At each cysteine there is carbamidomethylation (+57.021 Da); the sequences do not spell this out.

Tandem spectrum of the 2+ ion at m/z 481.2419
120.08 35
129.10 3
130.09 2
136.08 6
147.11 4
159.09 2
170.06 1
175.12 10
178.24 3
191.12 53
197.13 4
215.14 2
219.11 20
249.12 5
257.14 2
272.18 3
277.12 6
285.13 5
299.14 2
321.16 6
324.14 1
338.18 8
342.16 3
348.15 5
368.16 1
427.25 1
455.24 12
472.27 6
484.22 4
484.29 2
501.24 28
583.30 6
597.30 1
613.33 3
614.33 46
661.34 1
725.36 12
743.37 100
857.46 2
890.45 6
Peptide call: AFEIYYR (near certain, 99%)
Mods: none; Calculated mass: 960.4705 Da; Mass error: -1.3 ppm; Bonds covered: 6 of 6; Source protein: N-alpha-acetyltransferase 16, NatA auxiliary subunit-like (LOC113500220, A0A7E5W959); Location: 94-100; Species: Trichoplusia ni; Precursor neutral mass: 960.469 Da; Termini: one end was not made by the enzyme; Order not shown by the fragments: none
Ions assigned: 120.08 imm(F) | 136.08 imm(Y) | 175.12 y1 | 191.12 a2 | 219.11 b2 | 249.12 int. FE-CO | 277.12 int. FE | 321.16 y2-NH3 | 338.18 y2 | 348.15 b3 | 484.22 y3-NH3 | 501.24 y3 | 597.30 y4-NH3 | 614.33 y4 | 725.36 y5-H2O | 743.37 y5 | 890.45 y6

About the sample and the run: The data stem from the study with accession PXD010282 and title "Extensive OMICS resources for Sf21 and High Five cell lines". Species in the dataset: Spodoptera frugiperda and Trichoplusia ni. Digestion: trypsin. Where isotope peaks gave a fragment's charge, it was converted to its singly charged m/z.